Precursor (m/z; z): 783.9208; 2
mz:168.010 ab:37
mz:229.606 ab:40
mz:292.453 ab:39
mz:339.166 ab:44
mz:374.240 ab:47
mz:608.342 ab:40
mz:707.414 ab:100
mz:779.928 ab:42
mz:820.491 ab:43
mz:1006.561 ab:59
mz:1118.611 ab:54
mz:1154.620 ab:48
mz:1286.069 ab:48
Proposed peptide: LTAM[Oxidation]QWLVAYGLGK
Confidence: 90%
PTMs: oxidation on M4
Chemical formula: C73H115N17O19S
Monoisotopic mass: 1565.8276 Da
Precursor mass error: -0.3 ppm
Cleavages seen: 5 of 13
Observed mass: 1565.827 Da
Ion assignments:
* 707.414 = y7
* 1006.561 = y9
* 374.240 = y4
* 820.491 = y8
* 608.342 = y6

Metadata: Organism of origin: Nicotiana benthamiana. The sample: material: leaf; treatment: biotin labelling; extract: streptavidin enrichment of biotinylated proteins. For digestion, trypsin was used. Precursors were fragmented using HCD; instrument: Q Exactive.